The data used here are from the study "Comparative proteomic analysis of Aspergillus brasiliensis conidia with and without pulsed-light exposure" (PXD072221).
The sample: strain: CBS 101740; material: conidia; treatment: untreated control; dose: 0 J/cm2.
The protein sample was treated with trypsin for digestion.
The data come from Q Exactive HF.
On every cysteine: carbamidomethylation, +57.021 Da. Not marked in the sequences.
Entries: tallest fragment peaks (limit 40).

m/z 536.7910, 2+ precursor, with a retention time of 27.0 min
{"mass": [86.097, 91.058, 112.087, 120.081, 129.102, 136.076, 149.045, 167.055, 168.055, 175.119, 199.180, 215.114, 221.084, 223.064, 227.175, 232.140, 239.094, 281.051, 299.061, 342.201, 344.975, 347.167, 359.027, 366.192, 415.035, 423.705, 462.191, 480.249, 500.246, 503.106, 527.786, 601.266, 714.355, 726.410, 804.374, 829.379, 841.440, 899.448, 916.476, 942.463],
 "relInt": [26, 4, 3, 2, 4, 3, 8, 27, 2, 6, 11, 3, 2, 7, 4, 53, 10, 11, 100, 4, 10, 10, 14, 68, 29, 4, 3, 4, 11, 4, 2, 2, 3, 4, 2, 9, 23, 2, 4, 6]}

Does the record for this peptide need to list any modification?
No.

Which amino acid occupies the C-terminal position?
Residue: arginine (R).

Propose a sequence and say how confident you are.
1. ILDLRDDGR - 99%

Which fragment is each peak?
175.119 = y1; 232.140 = y2; 347.167 = y3; 462.191 = y4; 366.192 = y6++; 423.705 = y7++; 480.249 = y8++; 227.175 = b2; 342.201 = b3; 726.410 = b6; 841.440 = b7; 215.114 = y2-NH3; 601.266 = y5-NH3; 714.355 = y6-NH3; 829.379 = y7-NH3; 942.463 = y8-NH3; 199.180 = a2; 527.786 = precursor-H2O++; 500.246 = int(DLRD); 86.097 = immonium L/I; 112.087 = immonium R-NH3

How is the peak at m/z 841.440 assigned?
The ion observed at m/z 841.440 is b7. It represents the first 7 residues (ILDLRDD), charge 1+.

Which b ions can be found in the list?
b2, b3, b6 and b7.

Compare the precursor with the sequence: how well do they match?
Taking 536.7909 as the calculated m/z, the error equals +0.2 ppm.